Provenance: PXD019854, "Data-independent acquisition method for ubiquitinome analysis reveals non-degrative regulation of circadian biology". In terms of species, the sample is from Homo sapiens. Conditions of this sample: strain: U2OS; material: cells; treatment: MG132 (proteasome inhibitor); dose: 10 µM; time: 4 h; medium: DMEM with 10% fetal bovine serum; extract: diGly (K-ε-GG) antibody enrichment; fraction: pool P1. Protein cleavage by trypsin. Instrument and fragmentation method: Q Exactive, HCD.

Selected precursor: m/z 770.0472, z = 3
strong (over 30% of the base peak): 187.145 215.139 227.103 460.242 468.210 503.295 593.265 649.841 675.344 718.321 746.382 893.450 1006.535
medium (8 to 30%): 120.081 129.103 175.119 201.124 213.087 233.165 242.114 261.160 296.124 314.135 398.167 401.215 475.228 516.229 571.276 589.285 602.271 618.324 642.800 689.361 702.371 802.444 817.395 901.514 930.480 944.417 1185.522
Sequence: K(gg)M(ox)QEAPESATVIFAGDTNLR - 0.99
Mods: a diglycine remnant of ubiquitin on K1 and oxidation on M2; Calculated monoisotopic mass: 2307.1165 Da; Share of listed intensity explained: 61%; Bonds covered: 11 of 19; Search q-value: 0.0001; From protein: Tyrosyl-DNA phosphodiesterase 2 (TDP2, O95551); Location: 247-266; Species: Homo sapiens; Neutral mass: 2307.120 Da
Fragment assignments:
- 120.08: immonium F
- 175.12: y1
- 201.12: internal-TV
- 227.10: internal-PE
- 233.17: internal-IF-28
- 261.16: internal-IF
- 296.12: internal-PES-18
- 314.14: internal-PES
- 503.30: y4
- 516.23: b8^2+
- 593.27: b10-18^2+
- 602.27: b10^2+
- 618.32: y5
- 642.80: b11-18^2+
- 675.34: y6
- 718.32: b5
- 746.38: y7
- 817.40: b14^2+
- 893.45: y8
- 944.42: b7
- 1006.54: y9
- 1185.52: b10-18